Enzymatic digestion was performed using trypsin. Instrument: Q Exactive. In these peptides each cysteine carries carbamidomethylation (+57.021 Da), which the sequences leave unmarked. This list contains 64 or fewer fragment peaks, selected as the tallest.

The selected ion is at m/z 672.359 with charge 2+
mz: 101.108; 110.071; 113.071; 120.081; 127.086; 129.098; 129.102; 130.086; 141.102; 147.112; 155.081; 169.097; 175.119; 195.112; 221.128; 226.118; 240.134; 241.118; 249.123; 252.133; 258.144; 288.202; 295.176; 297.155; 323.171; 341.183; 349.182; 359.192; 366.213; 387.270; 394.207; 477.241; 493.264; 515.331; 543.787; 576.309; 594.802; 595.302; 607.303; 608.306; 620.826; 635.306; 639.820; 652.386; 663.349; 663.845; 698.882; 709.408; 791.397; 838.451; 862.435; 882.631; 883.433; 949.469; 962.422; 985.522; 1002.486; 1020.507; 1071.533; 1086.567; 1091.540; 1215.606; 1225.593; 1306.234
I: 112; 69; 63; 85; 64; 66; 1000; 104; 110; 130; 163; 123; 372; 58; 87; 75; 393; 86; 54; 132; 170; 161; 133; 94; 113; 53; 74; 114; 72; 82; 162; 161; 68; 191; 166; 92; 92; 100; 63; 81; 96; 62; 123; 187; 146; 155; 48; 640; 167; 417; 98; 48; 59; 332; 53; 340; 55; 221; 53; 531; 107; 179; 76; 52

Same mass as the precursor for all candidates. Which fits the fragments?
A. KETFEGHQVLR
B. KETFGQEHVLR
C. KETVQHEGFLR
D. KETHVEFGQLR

A fits best. How many b and y ions match? 16 for A, 12 for B, 10 for C and 10 for D.

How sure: 99%
Peak identities: 175.119 -> y1; 288.202 -> y2; 387.270 -> y3; 515.331 -> y4; 652.386 -> y5; 709.408 -> y6; 838.451 -> y7; 985.522 -> y8; 493.264 -> y8^2+; 1086.567 -> y9; 543.787 -> y9^2+; 1215.606 -> y10; 608.306 -> y10^2+; 258.144 -> b2; 359.192 -> b3; 635.306 -> b5; 240.134 -> b2-H2O; 241.118 -> b2-NH3; 341.183 -> b3-H2O; 101.108 -> a1; 607.303 -> a5; 663.349 -> parent-H2O^2+; 663.845 -> parent-NH3^2+; 221.128 -> TF-CO internal; 249.123 -> TF internal; 110.071 -> imm H; 120.081 -> imm F